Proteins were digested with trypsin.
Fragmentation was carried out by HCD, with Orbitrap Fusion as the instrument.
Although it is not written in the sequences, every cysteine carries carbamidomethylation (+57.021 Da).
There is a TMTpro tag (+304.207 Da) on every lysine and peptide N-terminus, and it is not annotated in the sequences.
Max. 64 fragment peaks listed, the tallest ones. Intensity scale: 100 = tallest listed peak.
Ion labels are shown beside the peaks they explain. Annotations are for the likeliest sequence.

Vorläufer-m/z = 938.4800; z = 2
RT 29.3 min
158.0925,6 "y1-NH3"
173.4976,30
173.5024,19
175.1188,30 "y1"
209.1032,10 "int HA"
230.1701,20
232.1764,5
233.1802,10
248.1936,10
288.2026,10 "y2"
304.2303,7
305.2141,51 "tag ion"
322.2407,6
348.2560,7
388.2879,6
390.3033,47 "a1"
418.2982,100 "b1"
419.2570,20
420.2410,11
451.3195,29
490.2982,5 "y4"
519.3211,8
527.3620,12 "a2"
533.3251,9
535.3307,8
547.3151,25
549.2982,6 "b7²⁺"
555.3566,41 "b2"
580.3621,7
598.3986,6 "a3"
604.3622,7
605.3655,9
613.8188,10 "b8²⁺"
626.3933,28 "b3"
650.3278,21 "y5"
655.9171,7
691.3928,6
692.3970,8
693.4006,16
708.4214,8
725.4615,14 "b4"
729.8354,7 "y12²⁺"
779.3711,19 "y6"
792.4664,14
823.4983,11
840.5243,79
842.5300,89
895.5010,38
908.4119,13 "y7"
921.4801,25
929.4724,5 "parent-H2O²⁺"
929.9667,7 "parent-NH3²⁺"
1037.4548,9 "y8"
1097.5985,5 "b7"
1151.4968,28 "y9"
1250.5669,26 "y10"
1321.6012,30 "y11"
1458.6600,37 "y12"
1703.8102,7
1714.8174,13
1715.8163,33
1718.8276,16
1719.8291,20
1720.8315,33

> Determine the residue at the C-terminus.
Arginine, R.

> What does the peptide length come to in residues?
It contains 13 residues.

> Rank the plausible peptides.
#1 LHAVNEEECTTLR | 0.99

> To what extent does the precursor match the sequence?
The calculated m/z comes out at 938.4813, for an error of -1.4 ppm.

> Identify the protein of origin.
Enoyl-CoA delta isomerase 2 (Eci2, Q5XIC0), residues 357 to 369; the same sequence is also encoded elsewhere (other genes: 1).